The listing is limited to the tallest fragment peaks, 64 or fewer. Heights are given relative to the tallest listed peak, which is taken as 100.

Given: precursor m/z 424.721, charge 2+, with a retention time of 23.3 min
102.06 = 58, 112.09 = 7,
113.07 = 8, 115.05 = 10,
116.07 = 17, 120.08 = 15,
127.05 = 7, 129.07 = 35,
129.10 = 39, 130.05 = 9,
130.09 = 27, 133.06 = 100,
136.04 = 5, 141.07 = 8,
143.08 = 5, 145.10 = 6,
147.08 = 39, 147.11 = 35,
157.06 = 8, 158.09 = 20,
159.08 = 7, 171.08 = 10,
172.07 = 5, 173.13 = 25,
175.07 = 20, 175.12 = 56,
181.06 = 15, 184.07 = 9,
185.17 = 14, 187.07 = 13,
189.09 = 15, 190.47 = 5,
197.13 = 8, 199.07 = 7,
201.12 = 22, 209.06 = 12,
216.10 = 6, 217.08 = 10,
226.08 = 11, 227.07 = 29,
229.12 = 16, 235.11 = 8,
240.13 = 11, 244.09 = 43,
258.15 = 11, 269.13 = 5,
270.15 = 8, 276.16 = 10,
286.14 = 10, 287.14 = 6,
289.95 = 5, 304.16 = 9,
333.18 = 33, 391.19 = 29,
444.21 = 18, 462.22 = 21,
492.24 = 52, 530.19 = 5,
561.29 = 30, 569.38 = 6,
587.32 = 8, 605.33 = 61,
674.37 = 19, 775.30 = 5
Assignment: SSIVEGEK (almost certain)
Intensity explained: 33% | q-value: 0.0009 | Organism: Brugia malayi | Precursor neutral mass: 847.427 Da
Explained peaks: 102.06: E immonium, 129.10: y1-H2O+, 130.09: y1-NH3+, 147.08: a2+, 147.11: y1+, 157.06: b2-H2O+, 175.07: b2+, 258.15: y2-H2O+, 270.15: b3-H2O+, 276.16: y2+, 286.14: internal-VEG, 333.18: y3+, 444.21: y4-H2O+, 462.22: y4+, 561.29: y5+, 674.37: y6+

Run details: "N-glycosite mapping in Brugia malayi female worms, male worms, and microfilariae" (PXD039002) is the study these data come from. organism=Brugia malayi. Experimental condition: material: whole worms; time: adult male; treatment: PNGase F deglycosylation in 18O water; extract: total tryptic peptides (no enrichment). The protease here was trypsin. Instrument used: Q Exactive.